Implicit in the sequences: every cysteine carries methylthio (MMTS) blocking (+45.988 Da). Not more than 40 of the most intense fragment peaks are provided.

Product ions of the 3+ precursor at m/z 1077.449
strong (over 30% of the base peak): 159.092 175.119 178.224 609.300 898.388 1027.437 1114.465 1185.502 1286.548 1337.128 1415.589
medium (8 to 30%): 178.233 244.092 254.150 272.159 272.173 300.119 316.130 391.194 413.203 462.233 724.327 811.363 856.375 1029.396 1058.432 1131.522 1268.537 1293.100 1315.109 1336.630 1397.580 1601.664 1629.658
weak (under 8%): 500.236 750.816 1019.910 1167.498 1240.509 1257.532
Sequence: SPDLSNQNSDQANEEWETASESSDFASER (very strong, 99%)
Modifications: none | Monoisotopic mass: 3229.3192 Da | Share of listed intensity explained: 76% | Backbone bonds with an ion: 19 of 28 | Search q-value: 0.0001 | Protein's organism: Mus musculus | Order taken from the database: S1-D3, N6-N8, S9-D10, Q11-A12, N13-E15, S27-E28
Assignments: 159.092 [imm(W)], 175.119 [y1], 244.092 [int(DQ)], 300.119 [b3], 316.130 [int(EW)], 391.194 [y3], 413.203 [b4], 462.233 [y4], 500.236 [b5], 609.300 [y5], 724.327 [y6], 811.363 [y7], 856.375 [b8], 898.388 [y8], 1027.437 [y9], 1058.432 [b10], 1114.465 [y10], 1167.498 [y11-18], 1185.502 [y11], 1240.509 [b12-17], 1257.532 [b12], 1268.537 [y12-18], 1286.548 [y12], 1397.580 [y13-18], 1415.589 [y13], 1601.664 [y14], 1629.658 [b15]

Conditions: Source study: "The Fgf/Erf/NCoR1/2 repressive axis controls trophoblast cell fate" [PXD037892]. The sample was obtained from Mus musculus. Recorded for this sample: strain: TSGFP trophoblast stem cell line; material: trophoblast stem cells; genotype: Tbl1x-3xFlag overexpression; treatment: PD0325901; dose: 3 µM; extract: anti-FLAG co-immunoprecipitation of nuclear extract, on-bead digest; method: Orbitrap Fusion Lumos. Enzyme used for proteolysis: trypsin. Note that fragmentation was by HCD.